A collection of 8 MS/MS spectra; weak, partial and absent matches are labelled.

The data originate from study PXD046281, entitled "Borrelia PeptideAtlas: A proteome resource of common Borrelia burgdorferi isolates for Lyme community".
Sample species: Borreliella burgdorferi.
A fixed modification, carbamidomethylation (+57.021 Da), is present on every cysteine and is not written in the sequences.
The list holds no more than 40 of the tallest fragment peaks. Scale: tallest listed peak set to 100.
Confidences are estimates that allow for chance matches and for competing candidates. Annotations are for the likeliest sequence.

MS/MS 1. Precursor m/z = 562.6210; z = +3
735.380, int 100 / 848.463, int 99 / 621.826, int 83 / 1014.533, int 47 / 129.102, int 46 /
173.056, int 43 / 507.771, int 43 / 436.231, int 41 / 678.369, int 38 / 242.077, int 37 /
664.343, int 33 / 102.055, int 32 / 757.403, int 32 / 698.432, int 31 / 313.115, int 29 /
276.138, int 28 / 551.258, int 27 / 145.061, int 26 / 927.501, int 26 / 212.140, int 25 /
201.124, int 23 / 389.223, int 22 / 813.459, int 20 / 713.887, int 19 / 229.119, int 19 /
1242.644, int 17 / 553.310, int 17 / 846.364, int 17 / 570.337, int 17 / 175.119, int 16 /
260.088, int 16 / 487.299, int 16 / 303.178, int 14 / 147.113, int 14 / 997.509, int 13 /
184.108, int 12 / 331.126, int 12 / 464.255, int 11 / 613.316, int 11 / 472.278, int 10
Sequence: not identified

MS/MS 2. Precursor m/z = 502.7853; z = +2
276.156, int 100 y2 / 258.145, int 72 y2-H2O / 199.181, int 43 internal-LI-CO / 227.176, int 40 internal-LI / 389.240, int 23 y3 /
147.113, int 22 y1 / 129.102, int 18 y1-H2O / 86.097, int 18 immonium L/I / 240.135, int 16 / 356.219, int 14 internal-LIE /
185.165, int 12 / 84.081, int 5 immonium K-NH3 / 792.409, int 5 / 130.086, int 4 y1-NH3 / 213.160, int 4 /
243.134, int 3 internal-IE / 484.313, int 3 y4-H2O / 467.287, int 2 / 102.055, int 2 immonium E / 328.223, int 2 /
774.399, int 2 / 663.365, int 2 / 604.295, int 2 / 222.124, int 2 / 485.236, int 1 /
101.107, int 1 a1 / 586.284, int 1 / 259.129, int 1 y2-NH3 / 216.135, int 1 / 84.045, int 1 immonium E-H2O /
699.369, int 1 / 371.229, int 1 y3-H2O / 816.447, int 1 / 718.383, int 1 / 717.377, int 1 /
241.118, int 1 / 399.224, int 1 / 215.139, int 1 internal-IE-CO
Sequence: KKY[Phospho]LIEK at M+3 - 0.99
Stretches of unproven order: K1-L4

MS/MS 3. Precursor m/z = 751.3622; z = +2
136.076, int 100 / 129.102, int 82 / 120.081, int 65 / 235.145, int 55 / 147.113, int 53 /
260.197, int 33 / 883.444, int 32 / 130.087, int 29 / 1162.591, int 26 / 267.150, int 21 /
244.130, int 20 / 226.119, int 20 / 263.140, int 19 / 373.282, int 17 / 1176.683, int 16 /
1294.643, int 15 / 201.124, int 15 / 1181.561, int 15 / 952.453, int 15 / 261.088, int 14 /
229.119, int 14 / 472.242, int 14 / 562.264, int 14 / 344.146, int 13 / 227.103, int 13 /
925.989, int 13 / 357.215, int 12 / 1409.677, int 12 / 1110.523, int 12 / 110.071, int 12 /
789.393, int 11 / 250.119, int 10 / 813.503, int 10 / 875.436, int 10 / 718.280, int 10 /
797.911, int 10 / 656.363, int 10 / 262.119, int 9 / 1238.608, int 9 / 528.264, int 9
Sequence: unidentified

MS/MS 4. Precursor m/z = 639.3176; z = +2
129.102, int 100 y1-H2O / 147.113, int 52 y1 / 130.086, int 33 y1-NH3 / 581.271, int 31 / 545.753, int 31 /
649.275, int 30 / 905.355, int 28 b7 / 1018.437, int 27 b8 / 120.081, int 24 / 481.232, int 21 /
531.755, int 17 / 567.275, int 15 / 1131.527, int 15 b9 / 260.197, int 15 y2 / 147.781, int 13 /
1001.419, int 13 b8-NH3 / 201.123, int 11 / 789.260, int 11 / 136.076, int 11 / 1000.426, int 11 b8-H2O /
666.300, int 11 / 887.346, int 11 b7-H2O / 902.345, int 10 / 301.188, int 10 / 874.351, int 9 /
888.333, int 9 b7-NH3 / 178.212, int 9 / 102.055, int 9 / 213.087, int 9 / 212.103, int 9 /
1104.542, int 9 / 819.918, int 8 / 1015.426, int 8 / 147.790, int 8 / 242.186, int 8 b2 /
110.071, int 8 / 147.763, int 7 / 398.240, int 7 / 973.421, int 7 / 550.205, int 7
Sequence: LKS[Phospho]S[Phospho]KNSIIK - 0.45 or LKSS[Phospho]KNS[Phospho]IIK - 0.25 or LKS[Phospho]SKNS[Phospho]IIK - 0.15

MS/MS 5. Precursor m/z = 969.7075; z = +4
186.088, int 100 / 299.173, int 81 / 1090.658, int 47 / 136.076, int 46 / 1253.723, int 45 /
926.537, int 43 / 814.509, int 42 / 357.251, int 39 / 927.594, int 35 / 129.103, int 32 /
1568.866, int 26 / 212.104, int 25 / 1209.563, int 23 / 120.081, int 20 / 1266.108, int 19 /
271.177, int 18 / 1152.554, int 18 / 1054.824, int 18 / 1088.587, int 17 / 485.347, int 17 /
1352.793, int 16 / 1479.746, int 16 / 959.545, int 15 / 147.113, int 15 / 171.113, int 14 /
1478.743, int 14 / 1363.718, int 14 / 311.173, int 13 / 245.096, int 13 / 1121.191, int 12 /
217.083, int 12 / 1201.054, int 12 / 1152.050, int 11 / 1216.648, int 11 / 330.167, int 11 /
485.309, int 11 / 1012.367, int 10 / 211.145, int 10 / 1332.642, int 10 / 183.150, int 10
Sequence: none found

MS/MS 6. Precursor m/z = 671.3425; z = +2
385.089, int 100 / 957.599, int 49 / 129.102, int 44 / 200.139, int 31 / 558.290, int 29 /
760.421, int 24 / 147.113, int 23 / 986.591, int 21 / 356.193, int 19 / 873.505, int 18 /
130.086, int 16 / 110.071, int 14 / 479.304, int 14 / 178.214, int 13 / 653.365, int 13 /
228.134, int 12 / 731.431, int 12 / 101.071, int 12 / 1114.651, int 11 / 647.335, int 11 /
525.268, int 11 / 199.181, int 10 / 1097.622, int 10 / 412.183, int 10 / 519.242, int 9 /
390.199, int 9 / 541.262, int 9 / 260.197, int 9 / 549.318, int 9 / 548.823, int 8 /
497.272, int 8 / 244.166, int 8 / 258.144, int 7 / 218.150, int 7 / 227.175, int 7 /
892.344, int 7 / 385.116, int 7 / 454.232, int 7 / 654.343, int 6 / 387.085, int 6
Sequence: no confident match

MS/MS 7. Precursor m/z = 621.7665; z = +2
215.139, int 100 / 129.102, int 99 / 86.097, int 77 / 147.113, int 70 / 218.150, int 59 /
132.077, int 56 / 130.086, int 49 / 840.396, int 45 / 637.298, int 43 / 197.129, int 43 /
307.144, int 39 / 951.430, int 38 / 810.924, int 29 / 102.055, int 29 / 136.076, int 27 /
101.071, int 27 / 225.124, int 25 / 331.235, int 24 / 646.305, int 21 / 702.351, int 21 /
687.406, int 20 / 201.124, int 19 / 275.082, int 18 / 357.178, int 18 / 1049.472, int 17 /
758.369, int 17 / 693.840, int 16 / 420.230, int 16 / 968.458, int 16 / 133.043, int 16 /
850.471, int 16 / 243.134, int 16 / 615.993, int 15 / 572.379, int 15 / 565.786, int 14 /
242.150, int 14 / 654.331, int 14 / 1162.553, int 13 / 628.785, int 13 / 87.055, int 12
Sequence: not identified

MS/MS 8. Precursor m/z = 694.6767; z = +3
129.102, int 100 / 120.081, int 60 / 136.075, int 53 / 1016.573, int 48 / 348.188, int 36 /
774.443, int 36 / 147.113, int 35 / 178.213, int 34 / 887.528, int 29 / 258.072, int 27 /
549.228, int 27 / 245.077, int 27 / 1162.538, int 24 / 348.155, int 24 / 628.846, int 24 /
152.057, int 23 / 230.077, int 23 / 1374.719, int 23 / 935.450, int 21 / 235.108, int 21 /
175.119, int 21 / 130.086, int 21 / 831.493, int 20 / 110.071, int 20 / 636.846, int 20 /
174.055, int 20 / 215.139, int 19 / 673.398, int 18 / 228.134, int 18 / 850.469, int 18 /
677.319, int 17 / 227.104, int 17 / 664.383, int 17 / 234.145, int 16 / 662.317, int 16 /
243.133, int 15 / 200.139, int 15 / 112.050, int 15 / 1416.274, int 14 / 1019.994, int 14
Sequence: no reliable match